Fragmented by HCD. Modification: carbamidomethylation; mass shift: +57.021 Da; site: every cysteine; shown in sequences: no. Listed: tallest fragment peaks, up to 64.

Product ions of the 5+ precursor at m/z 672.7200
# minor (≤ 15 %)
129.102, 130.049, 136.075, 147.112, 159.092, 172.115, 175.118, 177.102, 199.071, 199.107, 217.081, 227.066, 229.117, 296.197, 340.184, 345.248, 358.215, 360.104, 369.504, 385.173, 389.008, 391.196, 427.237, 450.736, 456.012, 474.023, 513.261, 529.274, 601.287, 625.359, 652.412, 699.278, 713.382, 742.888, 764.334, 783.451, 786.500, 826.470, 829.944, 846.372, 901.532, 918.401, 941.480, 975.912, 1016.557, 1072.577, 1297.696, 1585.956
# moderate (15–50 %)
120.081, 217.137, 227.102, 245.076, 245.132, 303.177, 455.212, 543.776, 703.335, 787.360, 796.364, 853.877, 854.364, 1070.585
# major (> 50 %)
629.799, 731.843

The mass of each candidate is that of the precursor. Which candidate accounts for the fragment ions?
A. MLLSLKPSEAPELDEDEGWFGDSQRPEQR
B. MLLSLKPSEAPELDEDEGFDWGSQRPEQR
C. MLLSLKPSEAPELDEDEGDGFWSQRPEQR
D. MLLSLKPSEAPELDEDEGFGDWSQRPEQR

D = MLLSLKPSEAPELDEDEGFGDWSQRPEQR.

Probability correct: 0.99
Peak assignments:
120.081 F immonium
159.092 W immonium
175.118 y1
199.071 internal SE-H2O
199.107 internal PE-CO
217.081 internal SE
217.137 a2
227.066 internal DE-H2O
227.102 internal PE
229.117 internal LD
245.076 internal DE
245.132 b2
303.177 y2
340.184 internal PEL
358.215 b3
360.104 internal DED
385.173 internal PSEA
427.237 b4-H2O
450.736 y7 2+
455.212 internal PELD
529.274 y4
543.776 y8 2+
601.287 y9 2+
629.799 y10 2+
699.278 internal PELDED
703.335 y11 2+
731.843 y12 2+
787.360 y13-H2O 2+
796.364 y13 2+
853.877 y14 2+
918.401 y15 2+
975.912 y16 2+
1070.585 b10